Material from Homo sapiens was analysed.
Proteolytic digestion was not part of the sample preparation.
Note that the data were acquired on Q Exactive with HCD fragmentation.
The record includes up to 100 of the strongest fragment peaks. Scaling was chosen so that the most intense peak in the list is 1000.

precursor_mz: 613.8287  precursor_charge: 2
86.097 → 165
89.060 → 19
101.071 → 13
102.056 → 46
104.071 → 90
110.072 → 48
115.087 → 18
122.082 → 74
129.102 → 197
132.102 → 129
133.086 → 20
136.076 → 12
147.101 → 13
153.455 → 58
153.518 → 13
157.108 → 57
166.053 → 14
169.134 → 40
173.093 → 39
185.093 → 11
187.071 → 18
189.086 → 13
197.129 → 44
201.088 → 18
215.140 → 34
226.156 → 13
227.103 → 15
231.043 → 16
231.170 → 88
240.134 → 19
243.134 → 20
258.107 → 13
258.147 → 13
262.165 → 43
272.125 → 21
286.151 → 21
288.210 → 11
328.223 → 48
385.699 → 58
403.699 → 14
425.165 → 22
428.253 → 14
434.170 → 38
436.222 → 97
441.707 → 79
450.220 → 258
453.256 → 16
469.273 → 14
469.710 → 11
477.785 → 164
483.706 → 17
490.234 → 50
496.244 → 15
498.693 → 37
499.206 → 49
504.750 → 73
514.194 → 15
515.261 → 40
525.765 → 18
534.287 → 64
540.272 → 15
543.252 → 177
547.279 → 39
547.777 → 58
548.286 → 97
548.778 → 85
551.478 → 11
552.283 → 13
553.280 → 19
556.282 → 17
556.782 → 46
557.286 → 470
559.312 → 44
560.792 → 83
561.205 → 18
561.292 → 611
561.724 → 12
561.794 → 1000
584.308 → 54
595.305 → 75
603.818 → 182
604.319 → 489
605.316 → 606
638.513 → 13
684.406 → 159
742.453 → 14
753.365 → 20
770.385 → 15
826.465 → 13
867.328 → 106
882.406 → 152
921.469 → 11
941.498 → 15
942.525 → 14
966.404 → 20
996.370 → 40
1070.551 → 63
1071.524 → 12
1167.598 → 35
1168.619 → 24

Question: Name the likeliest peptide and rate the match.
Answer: REQEAREPVL
Confidence in the match: 99%

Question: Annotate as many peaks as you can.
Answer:
- 605.316: prec-NH3^2+
- 450.220: b7^2+
- 543.252: b4
- 86.097: L/I immonium
- 684.406: y6
- 882.406: b7-NH3
- 132.102: y1
- 548.286: b9^2+
- 231.170: y2
- 441.707: b7-NH3^2+
- 1070.551: y9
- 385.699: b6^2+
- 490.234: b8-NH3^2+
- 328.223: y3
- 102.056: E immonium
- 515.261: a4
- 286.151: b2
- 753.365: b6-NH3
- 770.385: b6
- 941.498: y8
- 101.071: Q immonium

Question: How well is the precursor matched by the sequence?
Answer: Theory gives m/z 613.8280; the error is then +1.1 ppm.

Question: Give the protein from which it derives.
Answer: Enhancer of mRNA-decapping protein 4 (EDC4, Q6P2E9), residues 1162 to 1171.

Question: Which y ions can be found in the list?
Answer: y1, y2, y3, y6, y8 and y9.

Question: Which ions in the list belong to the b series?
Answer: b2, b4, b6, b7 and b9.